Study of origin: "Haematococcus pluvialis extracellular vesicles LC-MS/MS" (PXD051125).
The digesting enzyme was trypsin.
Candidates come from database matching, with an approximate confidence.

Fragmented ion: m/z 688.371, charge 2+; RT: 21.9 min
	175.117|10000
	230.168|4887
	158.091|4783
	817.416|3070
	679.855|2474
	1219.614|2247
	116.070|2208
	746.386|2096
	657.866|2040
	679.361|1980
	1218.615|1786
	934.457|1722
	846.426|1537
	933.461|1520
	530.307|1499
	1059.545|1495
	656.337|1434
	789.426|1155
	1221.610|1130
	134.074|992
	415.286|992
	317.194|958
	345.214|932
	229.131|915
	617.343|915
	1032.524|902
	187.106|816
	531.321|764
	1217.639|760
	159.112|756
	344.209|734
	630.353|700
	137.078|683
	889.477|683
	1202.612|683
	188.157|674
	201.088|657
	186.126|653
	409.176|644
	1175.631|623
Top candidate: [TMT6plex]-NVSSEALEAAR [almost certain, 99%]
PTMs: a TMT 6/10/11-plex tag on the N-terminus
Elemental formula: C54[13C]4H99N16[15N]O21
Calculated mass: 1374.7306 Da
Matched intensity: 71%
Cleavages seen: 8 of 10
Peptide ends: one end was not made by the enzyme
Fragment annotation: 158.091 -> y1-NH3, 159.112 -> int. VS-CO, 175.117 -> y1, 187.106 -> int. VS, 201.088 -> int. EA, 229.131 -> y2-NH3, 230.168 -> whole tag, 317.194 -> y3, 344.209 -> b1, 415.286 -> a2, 530.307 -> b3, 617.343 -> b4, 630.353 -> y6, 679.361 -> p-H2O++, 679.855 -> p-NH3++, 746.386 -> b5, 789.426 -> a6, 817.416 -> b6, 846.426 -> y8, 933.461 -> y9, 934.457 -> y9 iso1, 1032.524 -> y10, 1059.545 -> b8